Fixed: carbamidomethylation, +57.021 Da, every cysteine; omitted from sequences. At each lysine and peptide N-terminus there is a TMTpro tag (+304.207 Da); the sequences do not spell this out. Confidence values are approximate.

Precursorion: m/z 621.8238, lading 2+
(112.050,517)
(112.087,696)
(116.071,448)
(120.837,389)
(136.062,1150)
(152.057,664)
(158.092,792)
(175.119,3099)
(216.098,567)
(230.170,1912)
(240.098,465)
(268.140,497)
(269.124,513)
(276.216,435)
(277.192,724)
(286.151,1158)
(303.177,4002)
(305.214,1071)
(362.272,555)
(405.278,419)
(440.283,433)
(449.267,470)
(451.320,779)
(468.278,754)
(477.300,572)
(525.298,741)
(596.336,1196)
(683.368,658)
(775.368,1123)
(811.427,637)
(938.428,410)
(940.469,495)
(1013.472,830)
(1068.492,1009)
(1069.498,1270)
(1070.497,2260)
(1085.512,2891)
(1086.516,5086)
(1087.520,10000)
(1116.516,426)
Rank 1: YGASQEQR
Estimated probability: 0.99
Alternative assignments: none close
Error: +0.4 ppm
Bonds covered: 7 of 7
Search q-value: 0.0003
Source protein: Protein O-mannosyl-transferase 1 (POMT1, Q9Y6A1)
Protein positions: 515-522
Stretches of unproven order: none
What each peak is: {"imm(R-17)": 112.087, "y1-17": 158.092, "y1": 175.119, "int GAS": 216.098, "y2-17": 286.151, "y2": 303.177, "cleaved tag": 305.214, "a1": 440.283, "b1": 468.278, "b2": 525.298, "b3": 596.336, "b4": 683.368, "y7": 775.368, "b5": 811.427, "b6": 940.469}

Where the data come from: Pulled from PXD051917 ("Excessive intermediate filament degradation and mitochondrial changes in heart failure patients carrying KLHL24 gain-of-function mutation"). The sample derives from Homo sapiens. Enzyme used for proteolysis: trypsin. Spectra were recorded on Orbitrap Exploris 480 using HCD fragmentation.